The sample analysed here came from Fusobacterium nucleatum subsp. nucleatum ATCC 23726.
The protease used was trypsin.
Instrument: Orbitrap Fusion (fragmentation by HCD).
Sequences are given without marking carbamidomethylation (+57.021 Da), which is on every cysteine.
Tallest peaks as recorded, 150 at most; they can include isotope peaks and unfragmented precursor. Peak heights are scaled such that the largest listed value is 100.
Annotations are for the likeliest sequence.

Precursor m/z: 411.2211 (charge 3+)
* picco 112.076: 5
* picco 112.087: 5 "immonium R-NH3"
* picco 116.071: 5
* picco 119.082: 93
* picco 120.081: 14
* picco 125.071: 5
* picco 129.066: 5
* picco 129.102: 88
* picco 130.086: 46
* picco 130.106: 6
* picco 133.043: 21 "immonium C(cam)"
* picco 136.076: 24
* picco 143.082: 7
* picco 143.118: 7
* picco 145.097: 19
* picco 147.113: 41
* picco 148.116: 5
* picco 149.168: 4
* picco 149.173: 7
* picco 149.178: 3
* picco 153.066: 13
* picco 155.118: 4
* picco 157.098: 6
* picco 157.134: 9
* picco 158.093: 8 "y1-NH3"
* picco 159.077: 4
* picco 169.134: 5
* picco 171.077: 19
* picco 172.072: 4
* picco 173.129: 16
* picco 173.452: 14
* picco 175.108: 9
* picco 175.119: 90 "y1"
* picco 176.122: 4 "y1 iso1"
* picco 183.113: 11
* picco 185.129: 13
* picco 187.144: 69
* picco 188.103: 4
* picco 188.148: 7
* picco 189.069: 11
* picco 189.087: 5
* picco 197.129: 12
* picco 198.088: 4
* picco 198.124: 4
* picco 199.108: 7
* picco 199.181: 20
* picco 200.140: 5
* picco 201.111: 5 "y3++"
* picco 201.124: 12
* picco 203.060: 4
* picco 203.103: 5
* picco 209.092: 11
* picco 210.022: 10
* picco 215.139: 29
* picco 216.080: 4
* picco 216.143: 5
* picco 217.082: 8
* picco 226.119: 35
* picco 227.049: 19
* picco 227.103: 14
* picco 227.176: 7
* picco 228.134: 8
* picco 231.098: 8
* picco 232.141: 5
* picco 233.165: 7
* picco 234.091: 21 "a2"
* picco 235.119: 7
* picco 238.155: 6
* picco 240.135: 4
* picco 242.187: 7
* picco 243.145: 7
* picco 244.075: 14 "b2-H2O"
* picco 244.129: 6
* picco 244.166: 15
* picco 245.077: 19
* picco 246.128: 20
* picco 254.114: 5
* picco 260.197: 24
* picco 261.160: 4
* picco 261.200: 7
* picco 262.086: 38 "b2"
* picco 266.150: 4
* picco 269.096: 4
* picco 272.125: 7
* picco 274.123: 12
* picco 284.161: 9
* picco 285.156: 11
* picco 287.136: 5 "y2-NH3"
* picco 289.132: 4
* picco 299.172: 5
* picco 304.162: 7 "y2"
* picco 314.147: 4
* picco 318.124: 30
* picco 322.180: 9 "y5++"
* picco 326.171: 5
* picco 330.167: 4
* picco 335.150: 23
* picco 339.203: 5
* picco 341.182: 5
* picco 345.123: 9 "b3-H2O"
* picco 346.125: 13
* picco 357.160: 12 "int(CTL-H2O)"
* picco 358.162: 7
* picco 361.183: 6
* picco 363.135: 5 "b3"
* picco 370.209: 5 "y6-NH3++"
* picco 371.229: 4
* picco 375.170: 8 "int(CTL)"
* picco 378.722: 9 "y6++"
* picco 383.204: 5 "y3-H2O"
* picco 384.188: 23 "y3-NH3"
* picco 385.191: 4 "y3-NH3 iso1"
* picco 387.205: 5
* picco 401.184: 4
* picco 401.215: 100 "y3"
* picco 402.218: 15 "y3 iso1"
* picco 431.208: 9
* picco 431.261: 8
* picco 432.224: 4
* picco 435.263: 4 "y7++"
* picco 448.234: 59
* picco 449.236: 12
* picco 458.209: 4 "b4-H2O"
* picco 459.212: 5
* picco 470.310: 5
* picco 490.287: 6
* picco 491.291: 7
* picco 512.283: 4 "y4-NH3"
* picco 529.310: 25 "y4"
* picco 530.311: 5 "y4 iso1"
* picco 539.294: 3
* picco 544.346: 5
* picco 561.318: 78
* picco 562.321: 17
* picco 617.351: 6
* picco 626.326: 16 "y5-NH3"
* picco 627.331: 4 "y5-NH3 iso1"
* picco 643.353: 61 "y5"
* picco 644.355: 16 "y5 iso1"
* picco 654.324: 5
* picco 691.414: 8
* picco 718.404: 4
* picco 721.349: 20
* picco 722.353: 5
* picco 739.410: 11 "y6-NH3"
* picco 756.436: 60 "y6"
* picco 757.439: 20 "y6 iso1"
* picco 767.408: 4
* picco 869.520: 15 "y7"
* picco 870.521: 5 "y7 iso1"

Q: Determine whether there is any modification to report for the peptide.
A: No.

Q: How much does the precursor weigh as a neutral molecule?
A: 1230.641 Da, calculated as (m/z − 1.00728) × 3.

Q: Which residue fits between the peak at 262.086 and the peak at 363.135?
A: The observed gap, 101.049, agrees with the residue mass of threonine (T), 101.048.

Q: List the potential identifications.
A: TCTLLNKPER [99%]

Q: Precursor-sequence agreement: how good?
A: The calculated value is m/z 411.2203, and the resulting error is +2.0 ppm.